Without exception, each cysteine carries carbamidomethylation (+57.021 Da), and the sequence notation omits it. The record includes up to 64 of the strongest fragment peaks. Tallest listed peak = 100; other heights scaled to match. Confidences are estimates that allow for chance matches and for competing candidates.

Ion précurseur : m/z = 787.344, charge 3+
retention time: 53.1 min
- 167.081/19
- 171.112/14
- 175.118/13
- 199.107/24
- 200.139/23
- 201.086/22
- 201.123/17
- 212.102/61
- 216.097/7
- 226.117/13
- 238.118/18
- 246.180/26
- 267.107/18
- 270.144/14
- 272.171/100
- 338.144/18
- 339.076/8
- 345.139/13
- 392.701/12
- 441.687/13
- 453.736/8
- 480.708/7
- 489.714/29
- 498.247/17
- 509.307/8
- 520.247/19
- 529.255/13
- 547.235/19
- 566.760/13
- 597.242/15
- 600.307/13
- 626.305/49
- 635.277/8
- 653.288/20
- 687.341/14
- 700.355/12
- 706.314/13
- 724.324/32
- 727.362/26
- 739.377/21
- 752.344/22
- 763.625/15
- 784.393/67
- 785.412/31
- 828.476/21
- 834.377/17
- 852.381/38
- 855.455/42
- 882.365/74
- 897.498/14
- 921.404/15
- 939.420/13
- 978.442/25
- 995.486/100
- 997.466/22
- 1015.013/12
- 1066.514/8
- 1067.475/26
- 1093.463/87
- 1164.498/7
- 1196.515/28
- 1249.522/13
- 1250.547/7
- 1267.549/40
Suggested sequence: EHASIDAQSGAEAPNPSTSAS(ph)PR
Posterior probability: 85%
Alternatives: EHASIDAQSGAEAPNPSTS(ph)ASPR (confidence 10%)
The doubt is over which residue is modified.
Modifications: phosphorylation on S21
Intensity explained: 65%
Bond coverage: 13 of 22
Fragment annotation, assuming the first:
- 167.081/19 = none
- 171.112/14 = none
- 175.118/13 = y(1)
- 199.107/24 = none
- 200.139/23 = none
- 201.086/22 = AE internal
- 201.123/17 = SI internal
- 212.102/61 = PN internal
- 216.097/7 = QS internal
- 226.117/13 = none
- 238.118/18 = none
- 246.180/26 = none
- 267.107/18 = b(2)
- 270.144/14 = none
- 272.171/100 = y(2)
- 338.144/18 = b(3)
- 339.076/8 = none
- 345.139/13 = SGAE internal
- 392.701/12 = y(8)-H3PO4++
- 441.687/13 = y(8)++
- 453.736/8 = none
- 480.708/7 = none
- 489.714/29 = b(10)-H2O++
- 498.247/17 = y(10)-H3PO4++
- 509.307/8 = none
- 520.247/19 = b(5)-H2O
- 529.255/13 = none
- 547.235/19 = y(10)++
- 566.760/13 = none
- 597.242/15 = y(5)
- 600.307/13 = y(6)-H3PO4
- 626.305/49 = none
- 635.277/8 = b(6)-H2O
- 653.288/20 = b(6)
- 687.341/14 = y(7)-H3PO4
- 700.355/12 = none
- 706.314/13 = b(7)-H2O
- 724.324/32 = b(7)
- 727.362/26 = none
- 739.377/21 = none
- 752.344/22 = none
- 763.625/15 = none
- 784.393/67 = y(8)-H3PO4
- 785.412/31 = none
- 828.476/21 = none
- 834.377/17 = b(8)-H2O
- 852.381/38 = b(8)
- 855.455/42 = none
- 882.365/74 = y(8)
- 897.498/14 = none
- 921.404/15 = b(9)-H2O
- 939.420/13 = b(9)
- 978.442/25 = none
- 995.486/100 = y(10)-H3PO4
- 997.466/22 = none
- 1015.013/12 = none
- 1066.514/8 = y(11)-H3PO4
- 1067.475/26 = b(11)
- 1093.463/87 = y(10)
- 1164.498/7 = y(11)
- 1196.515/28 = b(12)
- 1249.522/13 = none
- 1250.547/7 = none
- 1267.549/40 = b(13)

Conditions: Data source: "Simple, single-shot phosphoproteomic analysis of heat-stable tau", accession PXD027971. Organisms in this study: Macaca mulatta and Rattus norvegicus. Recorded for this sample: material: dorsolateral prefrontal cortex; time: 28.6 years of age; age group: aged; extract: heat-stable fraction, TiO2 phosphopeptide enrichment. Proteins were cut into peptides with trypsin. Measurements were performed with Q Exactive as the instrument.